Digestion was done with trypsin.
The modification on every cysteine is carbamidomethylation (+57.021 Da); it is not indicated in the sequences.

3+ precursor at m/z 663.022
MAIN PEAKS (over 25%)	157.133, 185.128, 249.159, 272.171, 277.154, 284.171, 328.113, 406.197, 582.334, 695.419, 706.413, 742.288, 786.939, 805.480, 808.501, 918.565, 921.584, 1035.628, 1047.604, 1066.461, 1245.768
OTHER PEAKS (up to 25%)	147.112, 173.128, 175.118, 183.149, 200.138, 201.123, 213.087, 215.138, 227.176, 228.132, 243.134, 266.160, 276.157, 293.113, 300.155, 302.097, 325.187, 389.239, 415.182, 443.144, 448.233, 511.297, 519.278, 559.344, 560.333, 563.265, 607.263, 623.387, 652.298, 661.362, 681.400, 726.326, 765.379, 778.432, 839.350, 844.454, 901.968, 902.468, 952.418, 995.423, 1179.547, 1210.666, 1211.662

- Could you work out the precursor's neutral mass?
  The calculation (m/z − 1.00728) × 3 returns 1986.044 Da.

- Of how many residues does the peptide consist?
  Residues: 18.

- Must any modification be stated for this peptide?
  None to report.

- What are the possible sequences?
  #1 LADDPDDPLNIIIANIHK 0.99

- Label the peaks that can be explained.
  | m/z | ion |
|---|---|
| 695.419 | y_6 |
| 808.501 | y_7 |
| 786.939 | y_14^2+ |
| 157.133 | a_2 |
| 328.113 | internal DDP |
| 582.334 | y_5 |
| 185.128 | b_2 |
| 742.288 | b_7 |
| 1245.768 | y_11 |
| 921.584 | y_8 |
| 284.171 | y_2 |
| 1066.461 | b_10 |
| 1035.628 | y_9 |
| 415.182 | b_4 |
| 325.187 | internal PLN |
| 902.468 | y_16^2+ M+1 |
| 511.297 | y_4 |
| 952.418 | b_9 |
| 623.387 | y_11^2+ |
| 147.112 | y_1 |
| 300.155 | b_3 |
| 1179.547 | b_11 |
| 901.968 | y_16^2+ |
| 266.160 | y_2-H2O |
| 844.454 | y_15^2+ |
| 302.097 | internal ADD |
| 200.138 | internal LN-CO |
| 227.176 | internal II |
| 228.132 | internal LN |
| 213.087 | internal DP |
| 778.432 | y_14-NH3^2+ |